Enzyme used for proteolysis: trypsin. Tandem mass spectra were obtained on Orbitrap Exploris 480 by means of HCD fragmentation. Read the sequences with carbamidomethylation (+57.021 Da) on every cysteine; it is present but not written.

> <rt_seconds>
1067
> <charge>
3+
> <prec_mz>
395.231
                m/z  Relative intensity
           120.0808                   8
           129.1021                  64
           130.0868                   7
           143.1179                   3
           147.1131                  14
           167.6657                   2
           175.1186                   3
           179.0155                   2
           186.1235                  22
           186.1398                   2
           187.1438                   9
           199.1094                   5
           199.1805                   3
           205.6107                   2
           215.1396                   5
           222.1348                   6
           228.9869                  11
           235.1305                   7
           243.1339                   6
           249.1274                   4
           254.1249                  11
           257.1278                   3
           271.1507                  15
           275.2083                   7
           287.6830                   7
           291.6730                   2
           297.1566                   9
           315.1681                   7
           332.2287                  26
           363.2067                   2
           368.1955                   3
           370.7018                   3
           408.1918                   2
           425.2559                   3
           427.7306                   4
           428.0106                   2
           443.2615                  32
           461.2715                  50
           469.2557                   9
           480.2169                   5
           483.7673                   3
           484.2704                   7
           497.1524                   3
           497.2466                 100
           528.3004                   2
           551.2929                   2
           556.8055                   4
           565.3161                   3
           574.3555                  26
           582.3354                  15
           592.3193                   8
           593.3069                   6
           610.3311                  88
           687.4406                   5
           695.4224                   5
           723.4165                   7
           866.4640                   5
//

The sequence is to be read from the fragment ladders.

Precursor: m/z 395.231; charge: 3+; neutral mass: 1182.671 Da.

In the y series, reading runs from the C-terminus and begins at water plus a proton (19.018):
y1 147.1131: +128.0953 = K
y2 275.2083: +128.0952 = K
y3 332.2287: +57.0204 = G
y4 461.2715: +129.0428 = E
y5 574.3555: +113.0840 = L/I
y6 687.4406: +113.0851 = L/I
From: last y ion; to: whole peptide (MH+); difference: 496.24 = a gap of unknown composition

In the b series, reading runs from the N-terminus and begins at a proton (1.007):
b2 271.1507: +270.1434 = a gap, perhaps N + R
b4 497.2466: +226.0959 = a gap, perhaps E + P
b5 610.3311: +113.0845 = L/I
b6 723.4165: +113.0854 = L/I

Partial sequence: [270.1434 Da][226.0959 Da]LLEGKK. L is written for L/I.

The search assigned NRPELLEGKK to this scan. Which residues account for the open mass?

The gap of 270.1434 is NR, calculated 270.144.
The gap of 226.0959 is PE, calculated 226.095.
The whole peptide comes to 1182.672 Da, against 1182.671 measured.

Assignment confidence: confident
Peak assignments: y1 147.1131 | y2 275.2083 | y3 332.2287 | y4 461.2715 | y5 574.3555 | y5²⁺ 287.6830 | y6 687.4406 | b2 271.1507 | b4 497.2466 | b4²⁺ 249.1274 | b5 610.3311 | b6 723.4165 | y1-H2O 129.1021 | y1-NH3 130.0868 | y4-H2O 443.2615 | y4-H2O²⁺ 222.1348 | b2-NH3 254.1249 | b4-NH3 480.2169 | b5-H2O 592.3193 | b5-NH3 593.3069 | b5-NH3²⁺ 297.1566 | a4 469.2557 | a5 582.3354 | a6 695.4224 | int(GK) 186.1235 | int(EL-CO) 215.1396 | int(EL) 243.1339 | int(EGK) 315.1681